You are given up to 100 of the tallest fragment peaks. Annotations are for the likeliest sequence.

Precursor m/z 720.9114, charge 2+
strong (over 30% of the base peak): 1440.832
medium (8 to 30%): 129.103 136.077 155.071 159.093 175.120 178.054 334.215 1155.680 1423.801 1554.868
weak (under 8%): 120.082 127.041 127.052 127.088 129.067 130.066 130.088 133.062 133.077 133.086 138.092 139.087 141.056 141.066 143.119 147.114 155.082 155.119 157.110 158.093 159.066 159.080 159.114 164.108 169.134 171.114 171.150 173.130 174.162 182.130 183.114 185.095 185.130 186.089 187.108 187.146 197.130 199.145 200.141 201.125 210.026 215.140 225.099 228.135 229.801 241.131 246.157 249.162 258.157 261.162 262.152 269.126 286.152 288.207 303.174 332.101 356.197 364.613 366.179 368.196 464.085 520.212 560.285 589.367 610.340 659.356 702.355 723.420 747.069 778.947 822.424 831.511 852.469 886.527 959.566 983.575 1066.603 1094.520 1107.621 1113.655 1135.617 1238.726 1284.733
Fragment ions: 1440.83 prec; 175.12 y(1); 1155.68 y(10); 158.09 y(1)-NH3; 852.47 b(7); 610.34 b(5); 1284.73 y(11); 269.13 b(2)-NH3; 286.15 b(2); 723.42 b(6); 589.37 y(5); 959.57 y(8); 1135.62 b(10)-H2O; 157.11 y(1)-H2O; 288.21 y(2); 258.16 a(2); 831.51 y(7); 1066.60 b(9); 366.18 b(3)-NH3
Peptide matches:
#1 REPVQLETLSIR 99%
Chemical formula: C62H109N19O20; Intensity explained: 40%; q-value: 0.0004; From protein: Small nuclear ribonucleoprotein Sm D1 (SNRPD1, P62314); Protein's organism: Homo sapiens; Precursor neutral mass: 1439.808 Da; Cleavage: one end was not made by the enzyme

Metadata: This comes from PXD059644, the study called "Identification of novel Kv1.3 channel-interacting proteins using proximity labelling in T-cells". Species: Homo sapiens. Sample details: strain: Jurkat clone E6-1; material: cells; medium: RPMI-1640 with 10% FBS. Digestion enzyme: trypsin. Which instrument? Q Exactive. Where isotope peaks gave a fragment's charge, it was converted to its singly charged m/z.